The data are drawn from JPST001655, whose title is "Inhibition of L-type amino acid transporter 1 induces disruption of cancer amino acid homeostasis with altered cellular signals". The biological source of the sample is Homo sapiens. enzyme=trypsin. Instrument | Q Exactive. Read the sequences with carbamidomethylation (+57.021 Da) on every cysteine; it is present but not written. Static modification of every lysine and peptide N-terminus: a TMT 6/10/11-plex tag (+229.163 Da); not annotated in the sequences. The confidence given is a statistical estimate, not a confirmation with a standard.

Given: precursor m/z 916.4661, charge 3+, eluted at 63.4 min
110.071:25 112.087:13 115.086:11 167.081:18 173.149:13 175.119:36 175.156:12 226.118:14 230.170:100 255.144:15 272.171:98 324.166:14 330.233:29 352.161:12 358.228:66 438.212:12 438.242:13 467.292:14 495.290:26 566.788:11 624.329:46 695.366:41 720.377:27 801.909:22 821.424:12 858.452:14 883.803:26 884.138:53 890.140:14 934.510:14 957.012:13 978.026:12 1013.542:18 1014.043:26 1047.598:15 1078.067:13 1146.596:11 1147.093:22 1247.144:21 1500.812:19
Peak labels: 175.12 [y1 +R], 272.17 [y2 +P], 358.23 [b1 +Q], 495.29 [b2 +H], 624.33 [b3 +E], 695.37 [b4 +A], 801.91 [b12++], 858.45 [b13++ +L], 1014.04 [b16++ +LTP], 1078.07 [b17++ +Q], 255.14 [y2-NH3], 438.24 [y4-H3PO4], 720.38 [y7-H3PO4], 821.42 [y8-H3PO4], 934.51 [y9-H3PO4], 1047.60 [y10-H3PO4], 1500.81 [y14-H3PO4], 978.03 [y18-H3PO4++], 1013.54 [y19-H3PO4++], 566.79 [b8-NH3++], 957.01 [b15-NH3++], 1146.60 [b19-NH3++], 330.23 [a1], 467.29 [a2], 883.80 [precursor-H3PO4+++], 226.12 [int. PQ], 110.07 [immonium H], 112.09 [immonium R-NH3], 230.17 [tag ion], 884.14 [precursor-H3PO4+++ isotope], 1147.09 [b19-NH3++ isotope]
Proposed peptides:
1) QHEAPSNRPLNELLTPQGPS(+79.97)PR 99%
PTMs: phosphorylation on S20; Chemical formula: C112[13C]4H189N35[15N]O39P; Calculated mass: 2746.3755 Da; Intensity explained: 87%; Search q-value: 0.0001; Protein match: Serine/threonine-protein kinase A-Raf (ARAF, P10398); Residues: 167-188; Organism: Homo sapiens; Observed mass: 2746.376 Da